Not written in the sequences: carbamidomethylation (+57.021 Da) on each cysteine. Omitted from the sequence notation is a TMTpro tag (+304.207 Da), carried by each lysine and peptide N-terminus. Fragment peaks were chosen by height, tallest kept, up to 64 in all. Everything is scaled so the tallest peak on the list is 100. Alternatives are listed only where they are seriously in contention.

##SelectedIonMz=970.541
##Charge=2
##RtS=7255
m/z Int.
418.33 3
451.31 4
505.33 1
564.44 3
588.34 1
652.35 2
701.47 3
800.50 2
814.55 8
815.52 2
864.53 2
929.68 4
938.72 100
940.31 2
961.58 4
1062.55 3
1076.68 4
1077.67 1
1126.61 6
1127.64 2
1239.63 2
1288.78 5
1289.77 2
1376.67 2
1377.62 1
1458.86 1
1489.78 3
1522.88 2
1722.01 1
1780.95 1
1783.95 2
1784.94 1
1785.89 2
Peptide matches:
1) ISM(ox)PDFDLHLK (confidence 99%)
PTMs: oxidation on M3 | Formula: C76[13C]14H144N16[15N]4O24S | Matched intensity: 36% | Cleavages seen: 9 of 10 | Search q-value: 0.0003 | Protein: Neuroblast differentiation-associated protein AHNAK (AHNAK, Q09666)
Assignments:
- b1, 418.33
- y1, 451.31
- b2, 505.33
- y2, 564.44
- b3, 652.35
- y3, 701.47
- y4, 814.55
- y4 iso1, 815.52
- b5, 864.53
- y5, 929.68
- p-H2O++, 961.58
- y6, 1076.68
- y6 iso1, 1077.67
- b7, 1126.61
- b7 iso1, 1127.64
- b8, 1239.63
- y8, 1288.78
- y8 iso1, 1289.77
- b9, 1376.67
- b9 iso1, 1377.62
- b10, 1489.78
- y10, 1522.88

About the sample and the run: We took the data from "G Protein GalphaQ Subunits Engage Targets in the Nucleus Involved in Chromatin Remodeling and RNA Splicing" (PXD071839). Source organism: Homo sapiens. Sample details: strain: HEK293A; material: cells; extract: streptavidin pulldown of biotinylated proteins; multiplexed conditions: Galphaq(Q209L)-TurboID, Galphaq(wild type)-TurboID, TurboID-CaaX control. Cleavage enzyme: trypsin. Acquired on Orbitrap Fusion with CID. Fragment tolerance: 0.5 m/z.